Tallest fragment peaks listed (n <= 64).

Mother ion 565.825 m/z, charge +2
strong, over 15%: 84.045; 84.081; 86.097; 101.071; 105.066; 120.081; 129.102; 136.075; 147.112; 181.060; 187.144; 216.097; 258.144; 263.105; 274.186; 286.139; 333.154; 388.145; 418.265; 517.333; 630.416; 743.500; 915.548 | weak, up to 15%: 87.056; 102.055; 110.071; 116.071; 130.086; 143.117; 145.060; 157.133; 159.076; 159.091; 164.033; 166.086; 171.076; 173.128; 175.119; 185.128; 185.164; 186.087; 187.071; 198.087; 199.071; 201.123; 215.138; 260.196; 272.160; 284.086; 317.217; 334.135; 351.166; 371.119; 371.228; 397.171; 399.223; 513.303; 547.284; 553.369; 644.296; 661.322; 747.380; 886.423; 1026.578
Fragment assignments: 147.112 y(1) +K, 260.196 y(2) +I, 317.217 y(3) +G, 418.265 y(4) +T, 517.333 y(5) +V, 630.416 y(6) +L, 743.500 y(7) +I, 915.548 y(8) +D[Carbamidomethyl], 216.097 b(2) +SQ, 388.145 b(3) +D[Carbamidomethyl], 129.102 y(1)-H2O, 130.086 y(1)-NH3, 1026.578 y(9)-NH3, 513.303 y(9)-H2O^2, 198.087 b(2)-H2O, 199.071 b(2)-NH3, 371.119 b(3)-NH3, 258.144 internal-VTG, 272.160 internal-TGI, 371.228 internal-LVTG, 399.223 internal-D[Carbamidomethyl]IL, 84.045 immonium Q-NH3, 84.081 immonium K-NH3, 86.097 immonium L/I, 101.071 immonium Q
Best hit: SQD[Carbamidomethyl]ILVTGIK
Probability: 0.90
Runners-up: none in contention
Formula: C49H87N13O17; Explained intensity: 52%; Bonds covered: 8 of 9; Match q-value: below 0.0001; From protein: ATP synthase subunit beta (atpB, B7FS46); Taxon: Phaeodactylum tricornutum; Residues whose order the peaks leave open: S1-Q2

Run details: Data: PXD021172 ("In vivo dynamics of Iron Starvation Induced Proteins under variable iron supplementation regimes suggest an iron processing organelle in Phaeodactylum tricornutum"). organism=Phaeodactylum tricornutum. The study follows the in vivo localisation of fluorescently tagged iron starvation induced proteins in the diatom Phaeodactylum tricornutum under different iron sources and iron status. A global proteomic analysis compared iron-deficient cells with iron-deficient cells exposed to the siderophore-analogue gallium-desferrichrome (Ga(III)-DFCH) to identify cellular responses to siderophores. Experimental condition: material: cells. The protein sample was treated with trypsin for digestion. MS used: Q Exactive Plus.